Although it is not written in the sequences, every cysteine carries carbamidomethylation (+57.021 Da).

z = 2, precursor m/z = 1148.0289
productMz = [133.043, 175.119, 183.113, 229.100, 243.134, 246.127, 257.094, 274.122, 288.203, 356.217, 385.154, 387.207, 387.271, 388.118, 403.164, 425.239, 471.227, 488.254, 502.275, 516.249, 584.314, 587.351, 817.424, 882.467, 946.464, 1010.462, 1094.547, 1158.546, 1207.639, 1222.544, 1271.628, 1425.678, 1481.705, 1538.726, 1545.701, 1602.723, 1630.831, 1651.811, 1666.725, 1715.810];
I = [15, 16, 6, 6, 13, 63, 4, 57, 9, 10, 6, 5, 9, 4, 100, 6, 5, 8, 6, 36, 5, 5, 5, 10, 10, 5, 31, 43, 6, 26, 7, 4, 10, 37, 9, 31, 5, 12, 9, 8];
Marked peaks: y1 +R 175.119, y2 +L 288.203, y3 +V 387.271, y5 +AE 587.351, y8 +EM(ox)M(ox) 1010.462, y10 +PD 1222.544, y15 1666.725, b2 +CI 274.122, b3 +E 403.164, b4 +L 516.249, y7-CH4SO 817.424, y8-CH4SO 946.464, y10-CH4SO 1158.546, y11-CH4SO 1271.628, y14-CH4SO 1545.701, y15-CH4SO 1602.723, y16-CH4SO 1715.810, b3-H2O 385.154, a1 133.043, a2 246.127, a4 488.254, internal-IE 243.134, internal-IEL 356.217
Sequences that fit:
1) CIELLGGGCLPDEM(ox)M(ox)AEVLR | 99%
Precursor mass error: +0.8 ppm | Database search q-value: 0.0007 | Protein: Importin-5 (LOC118262844, A0A2H1V8C6) | Residues: 786-805 | Taxon: Spodoptera frugiperda | Neutral mass: 2294.043 Da | Stretches of unproven order: C1-I2, G6-L10, P11-D12, E13-M15, A16-E17

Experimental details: Species in the dataset: Spodoptera frugiperda and Trichoplusia ni. Sample details: strain: Sf21; material: cells; extract: tryptic peptides, high pH reversed-phase prefractionated; method: MaxQuant Andromeda peak list, HCD FTMS. Protease used: trypsin. The peak lists were processed by MaxQuant, which moves fragments of known charge to their 1+ m/z.